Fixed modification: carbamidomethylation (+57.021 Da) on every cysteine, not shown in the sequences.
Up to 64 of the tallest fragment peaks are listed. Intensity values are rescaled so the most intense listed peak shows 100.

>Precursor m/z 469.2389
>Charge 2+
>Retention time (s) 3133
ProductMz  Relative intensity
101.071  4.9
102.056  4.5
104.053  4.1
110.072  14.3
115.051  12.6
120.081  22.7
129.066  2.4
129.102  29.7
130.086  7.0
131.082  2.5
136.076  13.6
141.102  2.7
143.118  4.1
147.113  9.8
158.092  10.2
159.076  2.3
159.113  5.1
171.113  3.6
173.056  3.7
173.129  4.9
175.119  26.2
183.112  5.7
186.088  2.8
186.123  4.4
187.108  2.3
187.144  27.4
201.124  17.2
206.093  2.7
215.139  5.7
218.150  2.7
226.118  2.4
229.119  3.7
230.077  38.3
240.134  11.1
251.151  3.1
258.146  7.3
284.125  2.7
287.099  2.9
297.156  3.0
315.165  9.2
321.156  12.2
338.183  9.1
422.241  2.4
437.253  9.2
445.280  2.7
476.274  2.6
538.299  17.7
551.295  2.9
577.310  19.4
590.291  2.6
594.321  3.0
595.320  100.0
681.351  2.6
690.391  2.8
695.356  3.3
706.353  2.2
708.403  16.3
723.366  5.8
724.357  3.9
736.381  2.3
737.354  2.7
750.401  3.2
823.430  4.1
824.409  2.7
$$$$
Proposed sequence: GGDLGTVYR
Posterior probability: 99%
Other contenders: nothing close
Calculated mass: 936.4665 Da | Error: -3.5 ppm | Cleavages seen: 7 of 8 | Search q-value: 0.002 | Stretches of unproven order: none
Labelled peaks:
595.320: y5
230.077: b3
175.119: y1
577.310: y5-H2O
538.299: y4
201.124: int. TV
708.403: y6
136.076: immonium Y
115.051: b2
321.156: y2-NH3
240.134: int. GTV-H2O
158.092: y1-NH3
437.253: y3
338.183: y2
258.146: int. GTV
183.112: int. TV-H2O
173.129: int. TV-CO
143.118: int. LG-CO
823.430: y7
229.119: int. DL
173.056: int. GD
171.113: int. LG
690.391: y6-H2O
131.082: int. GT-CO
159.076: int. GT

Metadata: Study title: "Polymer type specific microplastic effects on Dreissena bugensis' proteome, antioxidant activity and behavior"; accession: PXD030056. Sample species: Dreissena rostriformis bugensis. Experimental condition: material: digestive gland. Protease: trypsin. The mass spectrometer used for acquisition was Q Exactive HF-X.